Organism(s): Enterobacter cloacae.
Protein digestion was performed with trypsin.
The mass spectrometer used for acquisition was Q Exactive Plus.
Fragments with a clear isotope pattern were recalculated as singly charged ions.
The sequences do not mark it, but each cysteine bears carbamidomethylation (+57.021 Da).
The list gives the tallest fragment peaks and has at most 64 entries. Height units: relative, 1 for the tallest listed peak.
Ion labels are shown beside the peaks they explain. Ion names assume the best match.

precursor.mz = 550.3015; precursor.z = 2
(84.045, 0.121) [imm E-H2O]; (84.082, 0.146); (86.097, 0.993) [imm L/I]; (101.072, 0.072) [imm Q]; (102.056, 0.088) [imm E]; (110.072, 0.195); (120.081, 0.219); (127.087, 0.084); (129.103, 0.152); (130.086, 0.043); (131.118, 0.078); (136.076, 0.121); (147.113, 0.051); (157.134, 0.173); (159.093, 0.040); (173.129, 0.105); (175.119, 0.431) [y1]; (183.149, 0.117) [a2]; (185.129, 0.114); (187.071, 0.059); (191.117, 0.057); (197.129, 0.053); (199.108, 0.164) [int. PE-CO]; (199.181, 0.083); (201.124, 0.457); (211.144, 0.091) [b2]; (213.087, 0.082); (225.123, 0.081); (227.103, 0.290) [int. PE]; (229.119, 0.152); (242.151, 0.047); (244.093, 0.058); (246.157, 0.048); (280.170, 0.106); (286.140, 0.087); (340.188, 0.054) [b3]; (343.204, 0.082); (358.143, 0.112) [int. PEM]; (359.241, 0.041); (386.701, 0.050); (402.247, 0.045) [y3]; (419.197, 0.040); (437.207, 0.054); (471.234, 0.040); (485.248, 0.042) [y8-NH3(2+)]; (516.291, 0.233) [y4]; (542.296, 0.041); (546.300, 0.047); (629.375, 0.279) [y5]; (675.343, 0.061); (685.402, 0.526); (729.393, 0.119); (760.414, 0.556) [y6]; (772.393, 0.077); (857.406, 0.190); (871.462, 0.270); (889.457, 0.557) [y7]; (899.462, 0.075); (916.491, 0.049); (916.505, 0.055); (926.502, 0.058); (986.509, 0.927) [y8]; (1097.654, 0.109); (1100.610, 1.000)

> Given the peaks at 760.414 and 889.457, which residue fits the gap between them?
The two peaks differ by 129.043; this matches glutamate (E), residue mass 129.043.

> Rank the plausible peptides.
LPEMINQVR (99%)

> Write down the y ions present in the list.
y1, y3, y4, y5, y6, y7 and y8.

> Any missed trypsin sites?
No missed sites.